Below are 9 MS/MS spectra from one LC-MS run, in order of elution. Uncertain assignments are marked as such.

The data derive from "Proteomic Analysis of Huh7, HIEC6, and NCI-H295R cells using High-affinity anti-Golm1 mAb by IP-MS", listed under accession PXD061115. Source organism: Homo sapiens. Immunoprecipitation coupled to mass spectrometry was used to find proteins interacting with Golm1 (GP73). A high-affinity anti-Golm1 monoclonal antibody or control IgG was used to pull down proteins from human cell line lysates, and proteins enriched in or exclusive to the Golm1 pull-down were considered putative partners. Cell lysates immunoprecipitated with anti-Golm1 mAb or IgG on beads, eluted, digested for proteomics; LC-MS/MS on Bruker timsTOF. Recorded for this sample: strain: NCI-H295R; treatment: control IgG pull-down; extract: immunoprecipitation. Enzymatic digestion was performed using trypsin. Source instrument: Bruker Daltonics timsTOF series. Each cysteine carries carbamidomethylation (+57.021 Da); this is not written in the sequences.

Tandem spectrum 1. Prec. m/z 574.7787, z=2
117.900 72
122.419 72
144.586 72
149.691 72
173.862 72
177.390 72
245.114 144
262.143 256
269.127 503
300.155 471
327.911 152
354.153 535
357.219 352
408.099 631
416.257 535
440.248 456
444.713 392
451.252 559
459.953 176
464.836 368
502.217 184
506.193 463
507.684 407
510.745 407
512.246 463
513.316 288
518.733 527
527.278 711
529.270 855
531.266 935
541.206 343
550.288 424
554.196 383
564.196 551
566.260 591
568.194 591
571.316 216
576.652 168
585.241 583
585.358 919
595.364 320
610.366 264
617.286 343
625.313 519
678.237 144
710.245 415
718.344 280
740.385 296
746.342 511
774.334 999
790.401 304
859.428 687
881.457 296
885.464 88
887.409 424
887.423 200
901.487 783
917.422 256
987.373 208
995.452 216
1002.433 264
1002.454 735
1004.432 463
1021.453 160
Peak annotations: 245.114 = y2-NH3, 262.143 = y2, 357.219 = y3-H2O, 408.099 = b3, 451.252 = y7(2+), 527.278 = internal CRPL, 531.266 = y8(2+), 564.196 = b4, 566.260 = prec-NH3(2+), 585.358 = y5, 746.342 = a6, 774.334 = b6, 859.428 = a7, 887.423 = b7, 901.487 = y7, 1002.454 = b8
Putative IDs: {"SCCRPLLDK": 0.98}
Theoretical neutral mass: 1147.5478 Da
Precursor error: -4.3 ppm
Backbone bonds with an ion: 7 of 8
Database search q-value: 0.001
Residues the ladder does not order: P5-L6

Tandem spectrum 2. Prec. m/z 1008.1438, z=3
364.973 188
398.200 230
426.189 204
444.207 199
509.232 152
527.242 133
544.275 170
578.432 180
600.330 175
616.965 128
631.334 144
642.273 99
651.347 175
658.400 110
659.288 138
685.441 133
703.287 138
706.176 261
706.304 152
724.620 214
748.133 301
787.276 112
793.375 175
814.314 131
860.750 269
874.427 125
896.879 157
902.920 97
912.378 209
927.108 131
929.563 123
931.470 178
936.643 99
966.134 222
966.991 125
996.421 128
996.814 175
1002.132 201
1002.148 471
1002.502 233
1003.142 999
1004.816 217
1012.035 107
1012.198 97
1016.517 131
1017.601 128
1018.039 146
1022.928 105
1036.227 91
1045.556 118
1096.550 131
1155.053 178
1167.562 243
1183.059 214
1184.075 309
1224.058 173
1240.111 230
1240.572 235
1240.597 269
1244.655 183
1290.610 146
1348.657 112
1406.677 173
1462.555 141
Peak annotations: 426.189 = b4-NH3, 527.242 = b5-NH3, 544.275 = b5, 600.330 = y12(2+), 642.273 = b6-NH3, 659.288 = b6, 814.314 = b8-NH3, 912.378 = b18(2+), 931.470 = y19(2+), 966.991 = y20(2+), 1002.148 = prec-H2O(3+), 1016.517 = y21(2+), 1096.550 = y22(2+), 1224.058 = b25-H2O(2+), 1240.111 = y25(2+), 1290.610 = y26(2+)
Putative IDs: {"QSNLTN(+0.98)GDCVASSDGTSKPSSSLAVAAQLR": 0.65}

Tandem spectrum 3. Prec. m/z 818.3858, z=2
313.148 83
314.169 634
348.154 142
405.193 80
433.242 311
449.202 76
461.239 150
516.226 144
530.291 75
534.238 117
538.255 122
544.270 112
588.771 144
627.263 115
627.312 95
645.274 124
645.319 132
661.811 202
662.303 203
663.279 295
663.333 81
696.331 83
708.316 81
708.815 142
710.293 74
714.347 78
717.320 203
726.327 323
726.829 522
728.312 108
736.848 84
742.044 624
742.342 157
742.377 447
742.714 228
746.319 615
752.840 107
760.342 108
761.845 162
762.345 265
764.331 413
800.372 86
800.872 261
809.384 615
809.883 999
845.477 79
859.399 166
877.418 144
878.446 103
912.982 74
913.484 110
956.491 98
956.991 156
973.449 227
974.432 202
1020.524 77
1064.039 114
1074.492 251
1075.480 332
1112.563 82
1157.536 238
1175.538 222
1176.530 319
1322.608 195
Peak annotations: -
Putative IDs: none found

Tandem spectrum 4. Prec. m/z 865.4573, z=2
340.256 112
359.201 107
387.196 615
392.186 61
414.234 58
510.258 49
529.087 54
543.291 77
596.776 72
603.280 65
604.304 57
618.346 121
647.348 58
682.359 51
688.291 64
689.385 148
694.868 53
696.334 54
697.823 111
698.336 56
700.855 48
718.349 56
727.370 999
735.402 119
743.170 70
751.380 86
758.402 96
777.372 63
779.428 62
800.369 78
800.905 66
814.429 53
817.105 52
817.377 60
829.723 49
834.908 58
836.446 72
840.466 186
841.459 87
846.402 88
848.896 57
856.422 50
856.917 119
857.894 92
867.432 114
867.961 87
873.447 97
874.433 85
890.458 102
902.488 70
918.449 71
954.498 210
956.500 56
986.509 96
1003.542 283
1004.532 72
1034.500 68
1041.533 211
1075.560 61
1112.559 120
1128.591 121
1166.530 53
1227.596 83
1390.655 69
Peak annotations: 340.256 = b3, 359.201 = y3, 618.346 = b5, 689.385 = b6, 727.370 = y7, 758.402 = b7-H2O, 840.466 = y8, 890.458 = b8, 954.498 = y9, 986.509 = b9-NH3, 1003.542 = b9, 1041.533 = y10, 1112.559 = y11, 1227.596 = y12, 1390.655 = y13
Putative IDs: {"LLIYDASNLET(-18.01)GVPSR": 0.55, "LLIYDASNLE(-18.01)TGVPSR": 0.25}
The doubt is over which residue is modified.

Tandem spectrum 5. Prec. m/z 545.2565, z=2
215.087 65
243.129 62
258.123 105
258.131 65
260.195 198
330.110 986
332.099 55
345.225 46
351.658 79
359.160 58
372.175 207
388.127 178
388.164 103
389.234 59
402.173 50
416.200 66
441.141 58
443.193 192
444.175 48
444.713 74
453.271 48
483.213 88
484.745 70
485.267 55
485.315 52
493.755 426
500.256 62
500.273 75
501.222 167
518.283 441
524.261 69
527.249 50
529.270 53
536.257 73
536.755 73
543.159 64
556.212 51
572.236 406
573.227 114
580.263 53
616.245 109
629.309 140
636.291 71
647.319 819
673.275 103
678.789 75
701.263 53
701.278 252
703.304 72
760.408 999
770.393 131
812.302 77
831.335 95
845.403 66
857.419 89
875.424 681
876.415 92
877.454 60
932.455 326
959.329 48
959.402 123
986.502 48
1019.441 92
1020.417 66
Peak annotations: 260.195 = y2, 330.110 = internal S(-18.01)EM, 372.175 = internal EEL, 389.234 = y3, 443.193 = b4, 500.273 = y4-H2O, 518.283 = y4, 536.257 = prec-H2O(2+), 536.755 = prec-H2O(2+) M+1, 572.236 = b5, 629.309 = y5-H2O, 647.319 = y5, 701.278 = b6, 812.302 = b7-H2O, 959.402 = y8-NH3
Putative IDs: {"IS(-18.01)EMEEELK": 0.50, "ISE(-18.01)MEEELK": 0.35}
The doubt is over which residue is modified.

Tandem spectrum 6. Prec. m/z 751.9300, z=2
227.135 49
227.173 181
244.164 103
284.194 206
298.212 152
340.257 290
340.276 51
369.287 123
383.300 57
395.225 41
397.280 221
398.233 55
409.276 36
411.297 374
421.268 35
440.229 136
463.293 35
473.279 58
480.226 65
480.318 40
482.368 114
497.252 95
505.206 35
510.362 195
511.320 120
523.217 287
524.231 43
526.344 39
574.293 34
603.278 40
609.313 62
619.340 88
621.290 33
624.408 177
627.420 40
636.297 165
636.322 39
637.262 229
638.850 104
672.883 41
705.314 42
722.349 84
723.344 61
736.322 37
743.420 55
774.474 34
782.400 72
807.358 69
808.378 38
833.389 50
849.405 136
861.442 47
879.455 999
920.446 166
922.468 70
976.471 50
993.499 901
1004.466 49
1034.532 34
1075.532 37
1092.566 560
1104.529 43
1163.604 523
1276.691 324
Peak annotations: 227.135 = y2-NH3, 227.173 = b2, 244.164 = y2, 284.194 = internal IAV, 298.212 = internal LIA, 340.257 = b3, 383.300 = a4, 397.280 = internal LIAV, 411.297 = b4, 440.229 = y7(2+), 482.368 = a5, 497.252 = y8(2+), 510.362 = b5, 523.217 = internal PYFD, 619.340 = y5, 624.408 = b6, 636.297 = internal PYFDI, 638.850 = y11(2+), 743.420 = prec-NH3(2+), 782.400 = y6, 861.442 = y7-H2O, 879.455 = y7, 976.471 = y8-NH3, 993.499 = y8, 1075.532 = y9-NH3, 1092.566 = y9, 1163.604 = y10, 1276.691 = y11
Putative IDs: {"ILIAVNPYFDIPK": 0.99}
Theoretical neutral mass: 1501.8545 Da
Precursor error: -6.0 ppm
Backbone bonds with an ion: 8 of 12
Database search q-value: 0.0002
Residues the ladder does not order: F9-I11, P12-K13

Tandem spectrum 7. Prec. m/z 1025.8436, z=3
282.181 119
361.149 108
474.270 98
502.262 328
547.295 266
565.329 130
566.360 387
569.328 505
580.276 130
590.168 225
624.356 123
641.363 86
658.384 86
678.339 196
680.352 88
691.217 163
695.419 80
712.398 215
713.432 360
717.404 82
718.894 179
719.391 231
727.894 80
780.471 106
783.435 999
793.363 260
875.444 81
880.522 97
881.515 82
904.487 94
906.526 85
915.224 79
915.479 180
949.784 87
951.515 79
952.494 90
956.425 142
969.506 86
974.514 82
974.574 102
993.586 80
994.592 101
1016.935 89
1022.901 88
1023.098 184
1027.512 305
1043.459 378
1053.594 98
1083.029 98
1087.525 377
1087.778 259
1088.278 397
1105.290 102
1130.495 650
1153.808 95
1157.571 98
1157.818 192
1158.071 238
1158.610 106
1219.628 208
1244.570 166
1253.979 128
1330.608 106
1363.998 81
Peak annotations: 547.295 = y4, 678.339 = y5, 793.363 = y6, 880.522 = b9, 956.425 = y7, 993.586 = b10, 1043.459 = y8, 1130.495 = y9, 1330.608 = y11
Putative IDs: {"LVTPTPGLTLTCTVSGFSLSSYDMGW(+15.99)VR(+14.02)": 0.30, "LVTPTPGLTLTCTVSGFSLSSYDM(+15.99)GWVR(+14.02)": 0.05}
The doubt is over which residue is modified.

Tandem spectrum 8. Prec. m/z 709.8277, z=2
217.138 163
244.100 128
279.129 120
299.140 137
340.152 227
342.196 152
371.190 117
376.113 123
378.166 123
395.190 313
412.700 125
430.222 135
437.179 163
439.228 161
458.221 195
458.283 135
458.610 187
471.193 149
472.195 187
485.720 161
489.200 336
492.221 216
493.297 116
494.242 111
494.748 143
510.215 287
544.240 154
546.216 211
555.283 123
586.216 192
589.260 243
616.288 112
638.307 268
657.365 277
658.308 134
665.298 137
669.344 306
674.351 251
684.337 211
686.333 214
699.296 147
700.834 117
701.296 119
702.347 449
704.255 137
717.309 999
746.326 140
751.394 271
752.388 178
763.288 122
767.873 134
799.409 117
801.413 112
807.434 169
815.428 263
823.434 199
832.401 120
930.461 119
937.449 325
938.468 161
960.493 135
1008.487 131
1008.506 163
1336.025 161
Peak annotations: 217.138 = a2, 376.113 = y3, 458.221 = internal LDQT, 471.193 = b4-NH3, 489.200 = y4, 586.216 = y5-H2O, 589.260 = b5, 674.351 = a6, 684.337 = b6-H2O, 699.296 = y6-H2O, 700.834 = prec-H2O(2+), 702.347 = b6, 717.309 = y6, 815.428 = b7, 930.461 = b8
Putative IDs: {"MLDQTLLDLN(-17.03)EM": 0.35}

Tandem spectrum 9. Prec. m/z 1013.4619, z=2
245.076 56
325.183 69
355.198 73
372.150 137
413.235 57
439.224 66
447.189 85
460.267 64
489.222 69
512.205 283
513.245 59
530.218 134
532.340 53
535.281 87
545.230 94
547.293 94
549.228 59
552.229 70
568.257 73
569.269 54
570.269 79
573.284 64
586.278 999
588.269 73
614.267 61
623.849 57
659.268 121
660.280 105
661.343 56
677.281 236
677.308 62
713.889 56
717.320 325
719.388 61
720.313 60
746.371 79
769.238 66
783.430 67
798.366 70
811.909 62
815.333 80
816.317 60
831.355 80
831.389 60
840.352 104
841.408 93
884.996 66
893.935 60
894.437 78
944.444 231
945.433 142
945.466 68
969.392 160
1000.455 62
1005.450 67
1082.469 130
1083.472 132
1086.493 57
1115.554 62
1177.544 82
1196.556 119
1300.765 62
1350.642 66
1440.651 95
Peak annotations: 245.076 = y2-NH3, 325.183 = internal PNL, 372.150 = b3, 439.224 = internal PNLN, 489.222 = y4, 512.205 = b5-H2O, 530.218 = b5, 586.278 = y5, 659.268 = b6-H2O, 677.281 = b6, 717.320 = y6, 831.355 = y7, 840.352 = b7, 944.444 = y8, 969.392 = b8, 1082.469 = b9, 1083.472 = b9 M+1, 1177.544 = b10-H2O, 1440.651 = b12
Putative IDs: {"DQQSAFYEILNMPNLNE": 0.99}
Theoretical neutral mass: 2024.9150 Da
Precursor error: -2.8 ppm
Backbone bonds with an ion: 10 of 16
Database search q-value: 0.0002
Residues the ladder does not order: D1-Q3, S4-A5, N14-E17